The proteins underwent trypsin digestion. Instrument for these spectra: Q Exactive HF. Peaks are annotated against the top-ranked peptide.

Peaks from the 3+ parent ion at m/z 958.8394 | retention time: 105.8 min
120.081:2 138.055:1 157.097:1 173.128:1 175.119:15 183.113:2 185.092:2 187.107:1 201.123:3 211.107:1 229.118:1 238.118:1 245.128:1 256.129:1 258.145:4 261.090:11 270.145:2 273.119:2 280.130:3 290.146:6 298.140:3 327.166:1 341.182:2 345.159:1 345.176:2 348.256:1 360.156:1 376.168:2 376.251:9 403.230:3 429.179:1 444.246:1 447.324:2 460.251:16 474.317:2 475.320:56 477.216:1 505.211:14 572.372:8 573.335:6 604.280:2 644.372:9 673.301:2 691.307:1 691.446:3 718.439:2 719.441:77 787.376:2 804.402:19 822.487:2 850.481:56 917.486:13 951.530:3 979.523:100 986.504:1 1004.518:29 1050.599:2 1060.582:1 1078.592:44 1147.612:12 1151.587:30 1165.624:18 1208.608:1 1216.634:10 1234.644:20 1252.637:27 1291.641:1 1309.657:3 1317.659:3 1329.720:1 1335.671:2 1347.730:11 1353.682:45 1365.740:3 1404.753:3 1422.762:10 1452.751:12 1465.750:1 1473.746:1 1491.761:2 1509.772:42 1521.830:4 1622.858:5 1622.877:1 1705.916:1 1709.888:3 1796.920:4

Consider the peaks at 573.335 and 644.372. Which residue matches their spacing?
For a gap of 71.037, the match is alanine (A), with residue mass 71.037.

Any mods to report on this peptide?
Yes, specifically a TMTpro tag on the N-terminus and carbamidomethylation on C18.

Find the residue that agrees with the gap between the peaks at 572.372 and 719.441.
Spacing 147.069 -> phenylalanine (F), residue mass 147.068.

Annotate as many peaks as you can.
120.081 = immonium F, 157.097 = GV internal, 173.128 = SL-CO internal, 175.119 = y1, 183.113 = SL-H2O internal, 187.107 = VS internal, 201.123 = SL internal, 211.107 = EV-H2O internal, 229.118 = EV internal, 245.128 = PF internal, 258.145 = SLG internal, 261.090 = ME internal, 273.119 = y2-NH3, 290.146 = y2, 345.159 = LC(+57.02)A internal, 345.176 = SSLG internal, 348.256 = a1, 360.156 = MEV internal, 376.168 = PFM internal, 376.251 = b1, 403.230 = y3, 447.324 = a2, 460.251 = y4, 475.320 = b2, 505.211 = PFME internal, 572.372 = b3, 573.335 = y5, 604.280 = PFMEV internal, 644.372 = y6, 691.307 = PFMEVS internal, 691.446 = a4, 719.441 = b4, 787.376 = y7-NH3, 804.402 = y7, 822.487 = a5, 850.481 = b5, 917.486 = y8, 951.530 = a6, 979.523 = b6, 986.504 = y9-H2O, 1004.518 = y9, 1050.599 = a7, 1060.582 = b7-H2O, 1078.592 = b7, 1147.612 = b8-H2O, 1151.587 = y10, 1165.624 = b8, 1234.644 = b9-H2O, 1335.671 = y12-H2O, 1347.730 = b10-H2O, 1353.682 = y12, 1365.740 = b10, 1404.753 = b11-H2O, 1422.762 = b11, 1452.751 = y13, 1491.761 = y14-H2O, 1509.772 = y14, 1521.830 = b12, 1622.858 = y15, 1622.877 = b13, 1705.916 = b14-H2O, 1709.888 = y16, 1796.920 = y17

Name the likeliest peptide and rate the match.
(+304.21)-AVPFMEVSSLGVTTFSLC(+57.02)ALGIDR
Match probability: 99%

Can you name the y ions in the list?
y1, y2, y3, y4, y5, y6, y7, y8, y9, y10, y12, y13, y14, y15, y16 and y17.

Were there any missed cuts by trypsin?
None were missed.

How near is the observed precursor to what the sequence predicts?
Theoretical m/z = 958.8403, thus error = -1.0 ppm.

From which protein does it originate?
G-protein coupled receptor 37-like 1 (Gpr37l1, Q9QYC5), residues 205 to 228.